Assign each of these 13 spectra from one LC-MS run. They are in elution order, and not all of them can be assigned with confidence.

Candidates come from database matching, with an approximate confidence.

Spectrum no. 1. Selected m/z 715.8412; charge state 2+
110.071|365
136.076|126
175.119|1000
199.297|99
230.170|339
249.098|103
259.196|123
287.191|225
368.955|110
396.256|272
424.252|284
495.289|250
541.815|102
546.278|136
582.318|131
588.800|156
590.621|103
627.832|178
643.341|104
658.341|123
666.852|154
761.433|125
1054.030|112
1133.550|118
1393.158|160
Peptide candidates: {"[+229.1629]-GHASTS[+79.9663]SYRR": "35%", "[+229.1629]-GHASTSS[+79.9663]YRR": "30%", "[+229.1629]-GHAST[+79.9663]SSYRR": "20%", "[+229.1629]-GHAS[+79.9663]TSSYRR": "5%"}
The peaks do not settle the modification site.
Assigned peaks, assuming the first:
110.071 imm. H
136.076 imm. Y
175.119 y1
230.170 tag ion
259.196 a1
287.191 b1
396.256 a2
424.252 b2
495.289 b3
582.318 b4
666.852 precursor-H3PO4 2+

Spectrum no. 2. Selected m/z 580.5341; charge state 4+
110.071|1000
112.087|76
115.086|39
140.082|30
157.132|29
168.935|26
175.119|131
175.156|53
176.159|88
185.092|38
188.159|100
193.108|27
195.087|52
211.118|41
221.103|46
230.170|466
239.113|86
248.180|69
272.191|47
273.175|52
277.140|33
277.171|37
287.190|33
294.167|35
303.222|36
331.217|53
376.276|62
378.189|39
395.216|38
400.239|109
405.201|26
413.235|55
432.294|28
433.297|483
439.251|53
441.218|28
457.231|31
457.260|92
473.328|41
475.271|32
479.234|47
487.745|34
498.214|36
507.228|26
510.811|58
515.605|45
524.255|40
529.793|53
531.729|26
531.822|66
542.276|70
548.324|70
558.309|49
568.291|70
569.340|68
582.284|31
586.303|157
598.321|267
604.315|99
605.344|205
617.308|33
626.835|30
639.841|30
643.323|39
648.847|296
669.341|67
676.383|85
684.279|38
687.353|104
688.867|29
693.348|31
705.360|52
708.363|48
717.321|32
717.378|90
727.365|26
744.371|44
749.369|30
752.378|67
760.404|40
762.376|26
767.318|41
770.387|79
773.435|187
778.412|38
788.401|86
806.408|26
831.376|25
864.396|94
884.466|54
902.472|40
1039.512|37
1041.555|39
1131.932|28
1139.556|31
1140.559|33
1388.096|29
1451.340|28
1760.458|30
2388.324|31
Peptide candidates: {"[+229.1629]-TS[+79.9663]GETTHTHREPAGDGK[+229.1629]": "80%", "[+229.1629]-TSGETTHT[+79.9663]HREPAGDGK[+229.1629]": "10%"}
The peaks do not settle the modification site.
Assigned peaks, assuming the first:
110.071 imm. H
112.087 imm. R-NH3
211.118 int(TH-CO)
221.103 int(TH-H2O)
230.170 tag ion
239.113 int(TH)
294.167 y4-H2O 2+
303.222 a1
331.217 b1
376.276 y1
395.216 int(THR)
400.239 b2-H3PO4
433.297 y2
457.260 b3-H3PO4
498.214 b2
524.255 int(THRE)
529.793 y8 2+
548.324 y3
582.284 b9-H3PO4 2+
586.303 b4-H3PO4
598.321 y9 2+
605.344 y4
639.841 y10-H2O 2+
648.847 y10 2+
676.383 y5
684.279 b4
687.353 b5-H3PO4
708.363 y11-H2O 2+
717.378 y11 2+
767.318 b5-H2O
773.435 y6
788.401 b6-H3PO4
884.466 y7-H2O
902.472 y7
1041.555 y8-NH3

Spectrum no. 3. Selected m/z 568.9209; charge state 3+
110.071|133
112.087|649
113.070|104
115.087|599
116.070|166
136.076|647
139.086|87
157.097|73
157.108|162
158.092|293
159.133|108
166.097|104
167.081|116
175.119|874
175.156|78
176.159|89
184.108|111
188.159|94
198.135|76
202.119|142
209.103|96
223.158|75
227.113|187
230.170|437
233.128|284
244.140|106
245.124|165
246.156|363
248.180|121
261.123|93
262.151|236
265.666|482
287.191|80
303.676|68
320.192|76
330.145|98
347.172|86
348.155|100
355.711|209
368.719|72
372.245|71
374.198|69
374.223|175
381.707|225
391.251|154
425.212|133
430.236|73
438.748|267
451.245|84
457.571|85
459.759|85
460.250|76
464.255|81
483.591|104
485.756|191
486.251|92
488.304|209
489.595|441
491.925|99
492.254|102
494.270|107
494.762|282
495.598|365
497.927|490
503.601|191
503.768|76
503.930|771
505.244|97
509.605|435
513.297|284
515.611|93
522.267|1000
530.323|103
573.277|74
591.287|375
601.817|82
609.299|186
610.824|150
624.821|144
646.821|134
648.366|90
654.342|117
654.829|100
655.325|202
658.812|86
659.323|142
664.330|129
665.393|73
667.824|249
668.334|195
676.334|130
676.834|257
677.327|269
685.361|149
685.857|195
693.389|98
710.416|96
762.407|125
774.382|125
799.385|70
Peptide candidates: {"[+229.1629]-GSRYS[+79.9663]RS[+79.9663]PYSR": "99%"}
Modified residues: a TMT 6/10/11-plex tag on the N-terminus, phosphorylation on S5 and phosphorylation on S7; Elemental formula: C63[13C]4H108N21[15N]O26P2; Error: +1.4 ppm; Intensity explained: 37%; Order not fixed by the main ion series: S5-S7
Assigned peaks:
112.087 imm. R-NH3
136.076 imm. Y
157.108 y1-H2O
158.092 y1-NH3
175.119 y1
230.170 tag ion
244.140 y2-H2O
245.124 y2-NH3
262.151 y2
265.666 b3 2+
287.191 b1
330.145 int(PYS-H2O)
348.155 int(PYS)
374.198 y6-H3PO4 2+
374.223 b2
381.707 b5-H3PO4 2+
425.212 y3
459.759 b6-H3PO4 2+
505.244 y4-NH3
513.297 b3-NH3
522.267 y4
530.323 b3
591.287 y5-H3PO4
665.393 a4
693.389 b4
762.407 b5-H3PO4

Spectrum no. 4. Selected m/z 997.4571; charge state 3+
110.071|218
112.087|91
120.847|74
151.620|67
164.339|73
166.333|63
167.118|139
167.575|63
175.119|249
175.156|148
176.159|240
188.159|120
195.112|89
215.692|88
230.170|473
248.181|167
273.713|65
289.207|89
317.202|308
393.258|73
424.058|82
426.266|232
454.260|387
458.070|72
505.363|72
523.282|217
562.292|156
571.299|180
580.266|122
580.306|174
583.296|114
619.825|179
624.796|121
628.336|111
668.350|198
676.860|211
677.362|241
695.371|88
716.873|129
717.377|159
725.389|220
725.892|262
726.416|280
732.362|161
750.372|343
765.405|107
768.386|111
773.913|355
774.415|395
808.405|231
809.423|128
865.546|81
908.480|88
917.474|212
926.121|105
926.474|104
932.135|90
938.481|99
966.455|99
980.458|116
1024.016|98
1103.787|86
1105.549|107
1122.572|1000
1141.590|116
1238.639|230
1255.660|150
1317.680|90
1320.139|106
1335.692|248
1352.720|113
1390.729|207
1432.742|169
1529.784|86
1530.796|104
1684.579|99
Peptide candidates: {"[+229.1629]-SHSGTS[+79.9663]PDNT[+79.9663]APPPPPPRPQPSHSR": "55%", "[+229.1629]-SHS[+79.9663]GTSPDNT[+79.9663]APPPPPPRPQPSHSR": "25%", "[+229.1629]-SHSGT[+79.9663]SPDNT[+79.9663]APPPPPPRPQPSHSR": "15%"}
The peaks do not settle the modification site.
Assigned peaks, assuming the first:
110.071 imm. H
112.087 imm. R-NH3
167.118 int(PP-CO)
175.119 y1
195.112 int(PP)
230.170 tag ion
289.207 a1
317.202 b1
426.266 a2
454.260 b2
523.282 b3-H2O
571.299 y10-NH3 2+
580.306 b4-H2O
583.296 y5
619.825 y11-NH3 2+
628.336 y11 2+
668.350 y12-NH3 2+
676.860 y12 2+
677.362 y12 2+ 13C
716.873 y13-NH3 2+
717.377 y13-NH3 2+ 13C
725.389 y13 2+
725.892 y13 2+ 13C
765.405 y14-NH3 2+
768.386 b6-H3PO4
773.913 y14 2+
774.415 y14 2+ 13C
808.405 y7
980.458 b8-H3PO4
1141.590 y10-NH3
1238.639 y11-NH3
1255.660 y11
1335.692 y12-NH3
1352.720 y12
1432.742 y13-NH3
1529.784 y14-NH3
1530.796 y14-NH3 13C

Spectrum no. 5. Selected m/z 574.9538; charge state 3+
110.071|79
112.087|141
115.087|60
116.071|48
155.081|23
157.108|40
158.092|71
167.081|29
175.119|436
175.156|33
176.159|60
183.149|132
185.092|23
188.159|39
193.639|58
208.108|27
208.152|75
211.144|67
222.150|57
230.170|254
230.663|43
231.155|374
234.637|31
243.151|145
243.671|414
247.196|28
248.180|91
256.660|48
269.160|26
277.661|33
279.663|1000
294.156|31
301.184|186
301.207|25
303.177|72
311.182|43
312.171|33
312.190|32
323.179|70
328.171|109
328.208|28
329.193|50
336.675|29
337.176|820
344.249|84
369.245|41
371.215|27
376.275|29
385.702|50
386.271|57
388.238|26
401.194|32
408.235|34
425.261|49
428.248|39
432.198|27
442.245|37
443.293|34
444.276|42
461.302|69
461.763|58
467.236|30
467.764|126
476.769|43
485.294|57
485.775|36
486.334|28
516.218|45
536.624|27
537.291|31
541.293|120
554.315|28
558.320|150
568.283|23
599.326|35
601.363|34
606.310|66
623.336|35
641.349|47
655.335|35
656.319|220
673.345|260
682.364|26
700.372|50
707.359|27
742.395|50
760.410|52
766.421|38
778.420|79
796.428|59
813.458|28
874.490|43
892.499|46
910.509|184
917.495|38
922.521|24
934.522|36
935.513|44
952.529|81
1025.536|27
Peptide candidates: {"[+229.1629]-RGDRTIY[+79.9663]DYVR": "50%", "[+229.1629]-RGDRTIYDY[+79.9663]VR": "25%", "other": "25%"}
The peaks do not settle the modification site.
Assigned peaks, assuming the first:
112.087 imm. R-NH3
157.108 y1-H2O
158.092 y1-NH3
175.119 y1
193.639 b1 2+
222.150 b2 2+
230.170 tag ion
279.663 b3 2+
386.271 b1
408.235 b5 2+
443.293 b2
541.293 b3-NH3
558.320 b3

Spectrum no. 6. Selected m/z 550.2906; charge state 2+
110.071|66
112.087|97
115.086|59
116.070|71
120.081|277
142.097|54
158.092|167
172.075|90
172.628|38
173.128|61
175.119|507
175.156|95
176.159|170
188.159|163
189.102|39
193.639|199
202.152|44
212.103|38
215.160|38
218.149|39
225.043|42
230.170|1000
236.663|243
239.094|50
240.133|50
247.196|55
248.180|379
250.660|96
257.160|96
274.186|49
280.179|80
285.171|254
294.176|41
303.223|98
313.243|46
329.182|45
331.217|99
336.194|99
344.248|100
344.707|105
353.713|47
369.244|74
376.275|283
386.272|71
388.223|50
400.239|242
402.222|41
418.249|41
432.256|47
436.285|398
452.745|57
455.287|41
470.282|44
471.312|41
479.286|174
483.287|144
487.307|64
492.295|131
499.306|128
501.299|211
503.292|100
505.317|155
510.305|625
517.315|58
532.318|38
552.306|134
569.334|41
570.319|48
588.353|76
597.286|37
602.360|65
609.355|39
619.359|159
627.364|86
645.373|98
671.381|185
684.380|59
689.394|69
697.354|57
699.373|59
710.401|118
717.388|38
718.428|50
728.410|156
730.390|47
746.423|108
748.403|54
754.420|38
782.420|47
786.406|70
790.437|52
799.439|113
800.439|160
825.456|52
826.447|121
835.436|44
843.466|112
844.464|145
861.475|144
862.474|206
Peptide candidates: {"[+229.1629]-TS[+79.9663]VAGTVR": "95%"}
Modified residues: a TMT 6/10/11-plex tag on the N-terminus and phosphorylation on S2; Elemental formula: C40[13C]4H80N12[15N]O17P; Error: +2.7 ppm; Intensity explained: 30%; Order not fixed by the main ion series: G5-T6
Assigned peaks:
112.087 imm. R-NH3
158.092 y1-NH3
175.119 y1
230.170 tag ion
257.160 y2-NH3
274.186 y2
303.223 a1
329.182 int(VAGT)
331.217 b1
336.194 y7-H3PO4 2+
400.239 b2-H3PO4
432.256 y4
499.306 b3-H3PO4
501.299 precursor-H3PO4 2+
503.292 y5
597.286 b3
602.360 y6
627.364 b5-H3PO4
671.381 y7-H3PO4
728.410 b6-H3PO4

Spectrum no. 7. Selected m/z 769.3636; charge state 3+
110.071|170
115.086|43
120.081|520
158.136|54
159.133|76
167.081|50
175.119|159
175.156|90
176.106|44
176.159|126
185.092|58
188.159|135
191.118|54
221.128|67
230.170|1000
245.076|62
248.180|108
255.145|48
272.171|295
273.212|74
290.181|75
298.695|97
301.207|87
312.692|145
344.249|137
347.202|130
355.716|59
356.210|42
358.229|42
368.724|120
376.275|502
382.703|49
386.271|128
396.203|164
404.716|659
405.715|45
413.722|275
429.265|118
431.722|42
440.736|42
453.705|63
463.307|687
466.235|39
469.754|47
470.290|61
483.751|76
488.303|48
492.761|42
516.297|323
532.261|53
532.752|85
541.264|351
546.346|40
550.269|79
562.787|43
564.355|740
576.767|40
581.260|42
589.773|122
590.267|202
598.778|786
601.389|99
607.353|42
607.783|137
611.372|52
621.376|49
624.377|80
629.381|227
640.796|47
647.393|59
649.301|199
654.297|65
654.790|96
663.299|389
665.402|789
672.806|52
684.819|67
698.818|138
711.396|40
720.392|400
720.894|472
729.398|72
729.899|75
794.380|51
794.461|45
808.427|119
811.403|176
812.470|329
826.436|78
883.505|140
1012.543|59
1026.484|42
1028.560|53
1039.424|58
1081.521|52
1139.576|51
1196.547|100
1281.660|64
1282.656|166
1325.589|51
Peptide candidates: {"[+229.1629]-RTHSDAS[+79.9663]DDEAFTTSK[+229.1629]": "60%", "[+229.1629]-RTHS[+79.9663]DASDDEAFTTSK[+229.1629]": "40%"}
The peaks do not settle the modification site.
Assigned peaks, assuming the first:
110.071 imm. H
120.081 imm. F
230.170 tag ion
245.076 int(DE)
312.692 b3 2+
347.202 b4-H2O 2+
356.210 b4 2+
376.275 y1
386.271 b1
404.716 b5-H2O 2+
413.722 b5 2+
463.307 y2
470.290 b2-NH3
483.751 b7-H3PO4 2+
541.264 b8-H3PO4 2+
546.346 y3-H2O
564.355 y3
598.778 b9-H3PO4 2+
607.353 b3-NH3
624.377 b3
647.393 y4-H2O
663.299 b10-H3PO4 2+
665.402 y4
698.818 b11-H3PO4 2+
794.461 y5-H2O
808.427 b5-H2O
812.470 y5
826.436 b5
883.505 y6
1012.543 y7
1081.521 b8-H3PO4
1196.547 b9-H3PO4
1325.589 b10-H3PO4

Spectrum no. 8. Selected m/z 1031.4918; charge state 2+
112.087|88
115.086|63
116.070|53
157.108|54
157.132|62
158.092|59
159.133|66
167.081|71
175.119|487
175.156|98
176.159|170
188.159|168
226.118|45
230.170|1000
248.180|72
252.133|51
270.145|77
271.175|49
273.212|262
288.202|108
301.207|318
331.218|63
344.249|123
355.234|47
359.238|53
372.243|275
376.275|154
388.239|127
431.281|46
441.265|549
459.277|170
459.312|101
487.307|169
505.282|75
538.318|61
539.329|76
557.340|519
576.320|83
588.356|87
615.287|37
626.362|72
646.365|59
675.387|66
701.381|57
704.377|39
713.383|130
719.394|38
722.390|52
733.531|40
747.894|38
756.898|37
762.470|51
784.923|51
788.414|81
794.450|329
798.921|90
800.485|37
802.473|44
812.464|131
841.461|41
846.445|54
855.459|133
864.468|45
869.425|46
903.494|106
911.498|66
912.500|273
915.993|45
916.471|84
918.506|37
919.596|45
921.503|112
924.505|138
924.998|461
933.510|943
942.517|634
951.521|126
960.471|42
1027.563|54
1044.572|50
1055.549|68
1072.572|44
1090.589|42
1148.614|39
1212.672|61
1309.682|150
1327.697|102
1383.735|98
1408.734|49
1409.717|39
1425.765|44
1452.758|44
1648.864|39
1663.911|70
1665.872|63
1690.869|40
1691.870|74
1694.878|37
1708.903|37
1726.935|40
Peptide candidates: {"[+229.1629]-AAS[+79.9663]PYSQRPAS[+79.9663]PTAIR": "70%", "[+229.1629]-AASPYS[+79.9663]QRPAS[+79.9663]PTAIR": "25%"}
The peaks do not settle the modification site.
Assigned peaks, assuming the first:
112.087 imm. R-NH3
157.108 y1-H2O
158.092 y1-NH3
175.119 y1
230.170 tag ion
252.133 int(PTA-H2O)
270.145 int(PTA)
271.175 y2-NH3
273.212 a1
288.202 y2
301.207 b1
344.249 a2
359.238 y3
372.243 b2
441.265 b3-H3PO4
538.318 b4-H3PO4
539.329 y5-H2O
557.340 y5
626.362 y6-H3PO4
701.381 b5-H3PO4
713.383 y13-H3PO4 2+
788.414 b6-H3PO4
794.450 y8-H3PO4
916.471 b7-H3PO4
1072.572 b8-H3PO4
1425.765 y13-H3PO4

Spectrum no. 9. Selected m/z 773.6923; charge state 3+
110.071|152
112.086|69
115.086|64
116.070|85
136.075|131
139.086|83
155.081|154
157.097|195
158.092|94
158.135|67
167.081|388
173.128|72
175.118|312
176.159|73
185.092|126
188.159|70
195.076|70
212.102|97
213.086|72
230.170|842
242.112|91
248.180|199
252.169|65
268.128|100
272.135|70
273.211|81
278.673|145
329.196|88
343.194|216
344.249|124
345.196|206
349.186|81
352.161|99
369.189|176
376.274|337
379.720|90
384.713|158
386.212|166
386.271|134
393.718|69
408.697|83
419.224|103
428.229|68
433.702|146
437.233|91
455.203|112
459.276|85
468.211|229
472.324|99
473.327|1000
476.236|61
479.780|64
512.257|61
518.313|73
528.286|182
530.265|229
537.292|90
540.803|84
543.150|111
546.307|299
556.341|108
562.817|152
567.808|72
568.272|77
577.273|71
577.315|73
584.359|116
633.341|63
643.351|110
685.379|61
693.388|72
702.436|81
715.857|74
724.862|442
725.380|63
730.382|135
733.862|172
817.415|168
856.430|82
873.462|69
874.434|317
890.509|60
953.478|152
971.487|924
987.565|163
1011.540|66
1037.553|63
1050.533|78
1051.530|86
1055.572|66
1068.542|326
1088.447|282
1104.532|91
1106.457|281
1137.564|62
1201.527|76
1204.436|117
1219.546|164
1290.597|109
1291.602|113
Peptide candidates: {"[+229.1629]-RTS[+79.9663]ETSIS[+79.9663]PPGSSIGSPNR": "75%", "[+229.1629]-RT[+79.9663]SETSIS[+79.9663]PPGSSIGSPNR": "20%"}
The peaks do not settle the modification site.
Assigned peaks, assuming the first:
112.086 imm. R-NH3
158.092 y1-NH3
175.118 y1
230.170 tag ion
242.112 int(PGS)
272.135 y2-NH3
278.673 b3-H3PO4 2+
343.194 b4-H3PO4 2+
369.189 y3-NH3
386.212 y3
386.271 b1
393.718 b5-H3PO4 2+
433.702 b5-H2O 2+
437.233 b6-H3PO4 2+
512.257 y5-H2O
530.265 y5
556.341 b3-H3PO4
577.273 b8-H3PO4 2+
643.351 y6
685.379 b4-H3PO4
730.382 y7
817.415 y8
856.430 y9-H2O
873.462 b6-H3PO4
874.434 y9
953.478 y10-H2O
971.487 y10
1050.533 y11-H2O
1051.530 y11-H2O 13C
1068.542 y11
1137.564 y12-H3PO4

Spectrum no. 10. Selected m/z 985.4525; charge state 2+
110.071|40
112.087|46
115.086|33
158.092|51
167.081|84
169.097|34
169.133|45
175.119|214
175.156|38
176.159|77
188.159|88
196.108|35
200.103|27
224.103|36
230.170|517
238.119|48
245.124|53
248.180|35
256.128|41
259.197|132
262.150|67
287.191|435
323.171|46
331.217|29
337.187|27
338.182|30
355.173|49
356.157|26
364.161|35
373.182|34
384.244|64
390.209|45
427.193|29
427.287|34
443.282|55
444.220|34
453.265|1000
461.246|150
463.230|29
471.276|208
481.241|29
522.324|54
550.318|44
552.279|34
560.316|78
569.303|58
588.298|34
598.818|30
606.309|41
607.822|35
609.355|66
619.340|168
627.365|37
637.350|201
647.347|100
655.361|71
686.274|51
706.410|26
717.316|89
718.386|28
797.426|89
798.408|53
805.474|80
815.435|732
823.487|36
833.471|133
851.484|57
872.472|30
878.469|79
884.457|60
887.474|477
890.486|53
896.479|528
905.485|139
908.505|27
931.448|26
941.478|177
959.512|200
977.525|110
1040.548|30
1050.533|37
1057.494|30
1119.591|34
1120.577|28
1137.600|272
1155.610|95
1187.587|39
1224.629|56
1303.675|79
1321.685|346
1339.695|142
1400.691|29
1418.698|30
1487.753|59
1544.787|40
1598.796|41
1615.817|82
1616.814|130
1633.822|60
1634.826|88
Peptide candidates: {"[+229.1629]-GPS[+79.9663]PSPVGS[+79.9663]PASVAQSR": "98%"}
Modified residues: a TMT 6/10/11-plex tag on the N-terminus, phosphorylation on S3 and phosphorylation on S9; Elemental formula: C74[13C]4H131N22[15N]O32P2; Error: -0.3 ppm; Intensity explained: 55%; Order not fixed by the main ion series: S3-V7, G8-S9
Assigned peaks:
112.087 imm. R-NH3
158.092 y1-NH3
169.097 int(PA)
175.119 y1
200.103 int(AQ)
230.170 tag ion
238.119 int(PAS-H2O)
245.124 y2-NH3
256.128 int(PAS)
259.197 a1
262.150 y2
287.191 b1
373.182 y3-NH3
384.244 b2
390.209 y3
444.220 y4-NH3
453.265 b3-H3PO4
461.246 y4
550.318 b4-H3PO4
560.316 y5
569.303 y12-H3PO4 2+
637.350 b5-H3PO4
647.347 y6
717.316 b5-H2O
718.386 y7
797.426 y8-H2O
798.408 y8-NH3
815.435 y8
833.471 b7-H3PO4
884.457 y9-H3PO4
890.486 b8-H3PO4
931.448 b7
941.478 y10-H3PO4
1040.548 y11-H3PO4
1057.494 b9-H3PO4
1137.600 y12-H3PO4
1224.629 y13-H3PO4
1321.685 y14-H3PO4

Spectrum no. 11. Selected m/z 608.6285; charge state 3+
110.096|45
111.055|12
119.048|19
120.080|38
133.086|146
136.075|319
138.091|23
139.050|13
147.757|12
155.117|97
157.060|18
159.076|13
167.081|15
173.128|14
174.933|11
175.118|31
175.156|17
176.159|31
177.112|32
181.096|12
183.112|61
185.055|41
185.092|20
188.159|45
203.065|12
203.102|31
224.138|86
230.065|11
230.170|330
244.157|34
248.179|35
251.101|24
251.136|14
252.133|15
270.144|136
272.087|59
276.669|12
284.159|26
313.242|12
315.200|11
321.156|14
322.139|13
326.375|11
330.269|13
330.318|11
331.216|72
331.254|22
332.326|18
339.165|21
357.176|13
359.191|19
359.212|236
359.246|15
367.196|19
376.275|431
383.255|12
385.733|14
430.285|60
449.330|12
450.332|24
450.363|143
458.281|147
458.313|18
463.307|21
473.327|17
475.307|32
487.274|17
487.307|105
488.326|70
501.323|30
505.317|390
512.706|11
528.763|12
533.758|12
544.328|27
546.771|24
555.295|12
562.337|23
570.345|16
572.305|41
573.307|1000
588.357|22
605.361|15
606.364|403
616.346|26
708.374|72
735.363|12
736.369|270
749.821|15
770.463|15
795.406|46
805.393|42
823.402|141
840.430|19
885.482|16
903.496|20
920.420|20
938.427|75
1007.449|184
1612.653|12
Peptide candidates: {"[+229.1629]-EVDYSDS[+79.9663]LTEK[+229.1629]": "99%"}
Modified residues: a TMT 6/10/11-plex tag on the N-terminus, phosphorylation on S7 and a TMT 6/10/11-plex tag on K11; Elemental formula: C70[13C]8H125N14[15N]2O31P; Error: -0.4 ppm; Intensity explained: 69%; Order not fixed by the main ion series: S7-L8
Assigned peaks:
136.075 imm. Y
185.055 int(SD-H2O)
203.065 int(SD)
230.170 tag ion
244.157 y2-H2O 2+
251.101 int(YS)
331.216 a1
359.212 b1
359.246 y1-NH3
376.275 y1
430.285 a2
458.281 b2
487.307 y2-H2O
505.317 y2
555.295 b3-H2O
573.307 b3
588.357 y3-H2O
606.364 y3
708.374 a4
736.369 b4
795.406 a5
805.393 b5-H2O
823.402 b5
903.496 y6-H3PO4
920.420 b6-H2O
938.427 b6
1007.449 b7-H3PO4

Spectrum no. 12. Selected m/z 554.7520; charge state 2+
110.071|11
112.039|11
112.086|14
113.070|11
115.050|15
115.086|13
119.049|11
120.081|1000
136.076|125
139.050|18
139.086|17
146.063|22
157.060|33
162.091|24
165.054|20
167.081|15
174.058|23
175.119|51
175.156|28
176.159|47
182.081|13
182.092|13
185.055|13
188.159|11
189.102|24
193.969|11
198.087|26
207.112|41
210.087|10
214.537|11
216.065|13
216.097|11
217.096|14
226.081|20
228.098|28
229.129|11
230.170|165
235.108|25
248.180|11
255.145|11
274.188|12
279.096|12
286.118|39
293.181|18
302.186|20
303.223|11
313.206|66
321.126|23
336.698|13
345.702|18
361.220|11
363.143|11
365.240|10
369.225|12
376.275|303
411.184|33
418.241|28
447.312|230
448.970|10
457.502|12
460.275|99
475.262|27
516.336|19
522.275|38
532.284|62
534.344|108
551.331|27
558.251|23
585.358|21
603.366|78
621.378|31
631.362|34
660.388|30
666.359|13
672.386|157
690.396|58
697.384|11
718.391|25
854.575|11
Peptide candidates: {"[+42.0106]-MFSS[+79.9663]SAK[+229.1629]": "55%", "[+42.0106]-MFS[+79.9663]SSAK[+229.1629]": "40%"}
The peaks do not settle the modification site.
Assigned peaks, assuming the first:
120.081 imm. F
146.063 a1
174.058 b1
207.112 int(FS-CO)
217.096 int(FS-H2O)
230.170 tag ion
235.108 int(FS)
302.186 y4-H3PO4 2+
321.126 b2
345.702 y5-H3PO4 2+
376.275 y1
447.312 y2
516.336 y3-H2O
534.344 y3
603.366 y4-H3PO4
690.396 y5-H3PO4

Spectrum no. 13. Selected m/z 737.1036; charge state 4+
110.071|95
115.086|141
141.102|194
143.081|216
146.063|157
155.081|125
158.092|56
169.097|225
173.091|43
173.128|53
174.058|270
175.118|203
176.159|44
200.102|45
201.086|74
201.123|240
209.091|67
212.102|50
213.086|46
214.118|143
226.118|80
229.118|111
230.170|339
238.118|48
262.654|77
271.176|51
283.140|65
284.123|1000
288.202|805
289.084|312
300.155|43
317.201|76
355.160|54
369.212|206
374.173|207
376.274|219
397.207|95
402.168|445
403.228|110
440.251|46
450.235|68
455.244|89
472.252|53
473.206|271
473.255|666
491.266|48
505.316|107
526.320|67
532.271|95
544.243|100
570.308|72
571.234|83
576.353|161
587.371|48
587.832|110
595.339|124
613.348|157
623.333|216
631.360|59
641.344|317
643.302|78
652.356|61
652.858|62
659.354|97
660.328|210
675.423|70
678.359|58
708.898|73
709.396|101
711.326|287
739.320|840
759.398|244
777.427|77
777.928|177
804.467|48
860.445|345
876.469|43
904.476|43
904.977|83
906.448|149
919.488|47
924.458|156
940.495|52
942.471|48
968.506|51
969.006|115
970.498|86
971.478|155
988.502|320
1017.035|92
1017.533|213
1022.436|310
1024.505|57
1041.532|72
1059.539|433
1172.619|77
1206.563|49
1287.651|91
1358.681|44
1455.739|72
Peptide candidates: {"[+42.0106]-MDLAAAAEPGAGS[+79.9663]QHLEVRDEVAEK[+229.1629]": "99%"}
Modified residues: acetylation on the N-terminus, phosphorylation on S13 and a TMT 6/10/11-plex tag on K25; Elemental formula: C118[13C]4H199N33[15N]O46PS; Error: +0.4 ppm; Intensity explained: 25%; Order not fixed by the main ion series: A6-Q14, V18-R19
Assigned peaks:
110.071 imm. H
146.063 a1
174.058 b1
230.170 tag ion
289.084 b2
374.173 a3
376.274 y1
402.168 b3
473.206 b4
505.316 y2
544.243 b5
576.353 y3
587.832 y8 2+
652.356 y9 2+
652.858 y9 2+ 13C
675.423 y4
708.898 y10 2+
709.396 y10 2+ 13C
777.427 y11 2+
804.467 y5
904.476 y14-H3PO4 2+
904.977 y14-H3PO4 2+ 13C
919.488 y6
968.506 y16-H3PO4 2+
969.006 y16-H3PO4 2+ 13C
1017.035 y17-H3PO4 2+
1017.533 y17-H3PO4 2+ 13C

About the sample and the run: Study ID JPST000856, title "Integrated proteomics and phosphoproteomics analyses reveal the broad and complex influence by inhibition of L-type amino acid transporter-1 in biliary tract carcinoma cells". Source organism: Homo sapiens. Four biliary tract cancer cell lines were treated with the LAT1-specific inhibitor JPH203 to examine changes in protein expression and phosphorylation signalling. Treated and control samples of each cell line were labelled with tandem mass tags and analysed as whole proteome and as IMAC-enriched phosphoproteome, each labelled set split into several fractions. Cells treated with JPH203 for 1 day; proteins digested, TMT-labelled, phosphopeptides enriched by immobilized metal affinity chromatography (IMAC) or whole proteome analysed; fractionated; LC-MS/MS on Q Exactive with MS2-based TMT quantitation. Sample details: strain: KKU-213; material: biliary tract cancer cells; extract: IMAC phosphopeptide enrichment. Cleaved with trypsin. Measurements were performed with Q Exactive as the instrument.